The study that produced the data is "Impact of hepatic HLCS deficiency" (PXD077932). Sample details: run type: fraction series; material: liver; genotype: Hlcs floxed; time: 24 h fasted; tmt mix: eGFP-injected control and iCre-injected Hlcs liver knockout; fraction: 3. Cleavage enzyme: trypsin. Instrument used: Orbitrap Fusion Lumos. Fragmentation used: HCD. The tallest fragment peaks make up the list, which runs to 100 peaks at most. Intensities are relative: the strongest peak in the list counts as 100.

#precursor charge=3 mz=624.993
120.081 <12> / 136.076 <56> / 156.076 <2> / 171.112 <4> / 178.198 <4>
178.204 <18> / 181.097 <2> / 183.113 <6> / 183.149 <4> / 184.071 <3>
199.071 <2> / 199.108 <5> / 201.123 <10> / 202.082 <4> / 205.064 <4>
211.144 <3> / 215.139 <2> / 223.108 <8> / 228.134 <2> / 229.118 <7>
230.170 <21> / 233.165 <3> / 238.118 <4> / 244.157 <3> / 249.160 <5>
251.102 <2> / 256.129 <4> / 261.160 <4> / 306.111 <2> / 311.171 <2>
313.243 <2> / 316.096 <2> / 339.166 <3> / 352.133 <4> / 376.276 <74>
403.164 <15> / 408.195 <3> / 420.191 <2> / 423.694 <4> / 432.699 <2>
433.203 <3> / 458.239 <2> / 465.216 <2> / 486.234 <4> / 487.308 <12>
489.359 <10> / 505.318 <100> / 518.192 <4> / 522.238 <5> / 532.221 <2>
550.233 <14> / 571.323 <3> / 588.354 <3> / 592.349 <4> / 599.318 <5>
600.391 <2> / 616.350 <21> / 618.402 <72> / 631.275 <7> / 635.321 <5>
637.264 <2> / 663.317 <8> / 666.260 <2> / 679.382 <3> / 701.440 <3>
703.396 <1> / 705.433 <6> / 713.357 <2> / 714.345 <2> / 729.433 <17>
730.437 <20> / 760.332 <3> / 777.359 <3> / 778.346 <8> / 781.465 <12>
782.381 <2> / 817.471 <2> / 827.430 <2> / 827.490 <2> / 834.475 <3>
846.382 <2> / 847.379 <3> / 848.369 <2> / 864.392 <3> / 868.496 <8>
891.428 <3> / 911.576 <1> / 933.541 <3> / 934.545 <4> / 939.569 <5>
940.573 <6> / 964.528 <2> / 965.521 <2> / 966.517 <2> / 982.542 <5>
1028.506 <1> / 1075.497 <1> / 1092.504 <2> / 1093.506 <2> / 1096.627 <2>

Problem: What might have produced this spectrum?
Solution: {"LDPTGM(ox)FLNSYLEK(tmt)": "95%"}

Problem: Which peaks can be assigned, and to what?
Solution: immonium F (120.081), immonium Y (136.076), PT-28 internal (171.112), PT-18 internal (181.097), NS-18 internal (184.071), PT internal (199.108), a2 (201.123), NS internal (202.082), GM(ox) internal (205.064), SY-28 internal (223.108), LN internal (228.134), b2 (229.118), tag ion (230.170), FL-28 internal (233.165), PTG-18 internal (238.118), y2-18^2 (244.157), SY internal (251.102), PTG internal (256.129), FL internal (261.160), TGM(ox) internal (306.111), GM(ox)F internal (352.133), y1 (376.276), PTGM(ox) internal (403.164), M(ox)FL internal (408.195), GM(ox)FL internal (465.216), y2-18 (487.308), y2 (505.318), M(ox)FLN internal (522.238), PTGM(ox)F internal (550.233), y3-18 (600.391), y3 (618.402), b6 (631.275), PTGM(ox)FL internal (663.317), b7-64 (714.345), b7-18 (760.332), b7 (778.346), y4 (781.465), b8-64 (827.430), y5 (868.496), b8 (891.428), y6-18 (964.528), y6-17 (965.521), y6-17 isotope (966.517), y6 (982.542), b10-64 (1028.506), b10 (1092.504), b10 isotope (1093.506)